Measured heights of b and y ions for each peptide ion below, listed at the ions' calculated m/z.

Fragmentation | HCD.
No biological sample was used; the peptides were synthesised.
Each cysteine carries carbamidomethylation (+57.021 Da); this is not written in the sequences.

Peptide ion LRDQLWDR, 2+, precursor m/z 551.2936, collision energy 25
175.119; 94 y1 / 270.192; 14 b2 / 290.146; 5 y2 / 313.685; 3 b5^2 / 385.219; 32 b3
494.752; 9 y7^2 / 589.309; 3 y4 / 626.362; 6 b5 / 717.368; 31 y5 / 812.441; 10 b6
832.395; 24 y6 / 927.468; 100 b7

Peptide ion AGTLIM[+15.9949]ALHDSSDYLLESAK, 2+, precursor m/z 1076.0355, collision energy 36
147.113; 73 y1 / 218.150; 52 y2 / 230.114; 69 b3 / 305.182; 100 y3 / 343.198; 66 b4
434.225; 49 y4 / 547.309; 51 y5 / 664.811; 25 b13^2 / 823.456; 46 y7 / 1112.547; 26 y10
1227.574; 46 y11 / 1328.615; 23 b13 / 1364.633; 66 y12

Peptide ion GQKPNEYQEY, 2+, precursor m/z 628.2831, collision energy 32
182.081; 100 y1 / 186.087; 34 b2 / 311.124; 11 y2 / 314.182; 6 b3 / 327.664; 2 b6^2
409.196; 5 b7^2 / 411.235; 2 b4 / 439.182; 6 y3 / 473.225; 5 b8^2 / 525.278; 7 b5
537.746; 5 b9^2 / 602.246; 4 y4 / 654.321; 47 b6 / 817.384; 38 b7 / 942.384; 12 y7
945.442; 40 b8 / 1070.479; 25 y8 / 1074.485; 15 b9

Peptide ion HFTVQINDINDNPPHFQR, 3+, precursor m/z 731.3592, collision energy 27
175.119; 12 y1 / 285.135; 49 b2 / 294.156; 5 y4^2 / 303.178; 11 y2 / 307.158; 3 b5^2
342.682; 6 y5^2 / 363.700; 4 b6^2 / 386.182; 7 b3 / 391.209; 100 y6^2 / 420.722; 1 b7^2
448.230; 25 y7^2 / 450.246; 17 y3 / 478.235; 16 b8^2 / 485.251; 14 b4 / 505.744; 6 y8^2
534.777; 2 b9^2 / 562.765; 14 y9^2 / 587.305; 11 y4 / 613.309; 31 b5 / 619.307; 11 y10^2
649.312; 8 b11^2 / 676.821; 2 y11^2 / 684.358; 51 y5 / 706.334; 6 b12^2 / 726.393; 28 b6
733.842; 11 y12^2 / 754.860; 2 b13^2 / 781.410; 87 y6 / 790.384; 7 y13^2 / 840.436; 10 b7
854.414; 13 y14^2 / 871.916; 12 b15^2 / 895.453; 24 y7 / 903.948; 8 y15^2 / 945.450; 9 b16^2
954.472; 51 y16^2 / 955.463; 49 b8 / 1009.479; 7 b17^2 / 1010.480; 16 y8 / 1028.006; 19 y17^2
1068.547; 21 b9 / 1124.523; 33 y9 / 1182.590; 3 b10 / 1237.607; 4 y10 / 1297.617; 16 b11
1411.660; 19 b12 / 1466.677; 3 y12

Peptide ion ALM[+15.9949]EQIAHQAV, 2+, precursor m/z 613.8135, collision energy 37
118.086; 32 y1 / 185.128; 100 b2 / 189.123; 12 y2 / 317.182; 19 y3 / 332.164; 46 b3
454.241; 81 y4 / 461.206; 11 b4 / 525.278; 57 y5 / 578.295; 22 y10^2 / 589.265; 23 b5
638.362; 26 y6 / 702.349; 5 b6 / 766.421; 9 y7 / 773.386; 4 b7 / 895.463; 27 y8
1042.499; 14 y9

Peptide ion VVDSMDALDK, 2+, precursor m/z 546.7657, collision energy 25
147.113; 1 y1 / 199.144; 40 b2 / 262.140; 3 y2 / 314.171; 7 b3 / 346.668; 1 y6^2
375.224; 2 y3 / 390.184; 1 y7^2 / 401.203; 1 b4 / 446.261; 3 y4 / 447.697; 1 y8^2
497.232; 3 y9^2 / 532.244; 1 b5 / 561.288; 5 y5 / 647.271; 1 b6 / 692.328; 5 y6
718.308; 1 b7 / 779.360; 13 y7 / 831.392; 1 b8 / 894.387; 100 y8 / 946.419; 1 b9
993.456; 11 y9

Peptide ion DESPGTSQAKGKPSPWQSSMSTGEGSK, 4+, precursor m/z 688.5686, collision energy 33
147.113; 8 y1 / 234.145; 5 y2 / 245.077; 100 b2 / 291.166; 16 y3 / 332.109; 16 b3
398.679; 1 y8^2 / 420.209; 3 y4 / 477.230; 12 y5 / 578.278; 11 y6 / 665.310; 25 y7
691.306; 13 y13^2 / 693.337; 2 y20^3 / 722.348; 5 y21^3 / 756.030; 5 y22^3 / 775.038; 16 y23^3
783.349; 7 y15^2 / 796.351; 18 y8 / 807.389; 87 y24^3 / 836.399; 50 y25^3 / 847.396; 2 y16^2
875.907; 8 y17^2 / 879.413; 2 y26^3 / 883.383; 20 y9 / 939.954; 7 y18^2 / 970.415; 34 y10
975.473; 10 y19^2 / 1083.018; 4 y21^2 / 1098.473; 13 y11 / 1162.053; 5 y23^2 / 1284.552; 4 y12
1381.605; 4 y13 / 1565.690; 3 y15

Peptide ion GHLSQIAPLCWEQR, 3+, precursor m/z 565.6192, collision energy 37
175.119; 21 y1 / 195.088; 29 b2 / 303.178; 21 y2 / 308.172; 24 b3 / 395.204; 10 b4
432.220; 9 y3 / 494.737; 10 y7^2 / 523.262; 52 b5 / 618.299; 25 y4 / 636.346; 35 b6
707.383; 17 b7 / 778.330; 60 y5 / 891.414; 24 y6 / 988.467; 100 y7

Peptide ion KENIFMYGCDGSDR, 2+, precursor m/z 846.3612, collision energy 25
175.119; 18 y1 / 258.145; 6 b2 / 372.188; 6 b3 / 434.199; 40 y4 / 485.272; 35 b4
632.340; 17 b5 / 709.257; 7 y6 / 763.381; 24 b6 / 766.278; 54 y7 / 926.444; 24 b7
929.342; 69 y8 / 983.466; 7 b8 / 1060.382; 59 y9 / 1207.451; 100 y10 / 1258.523; 22 b10
1320.535; 15 y11 / 1434.578; 37 y12 / 1517.604; 14 b13 / 1563.620; 19 y13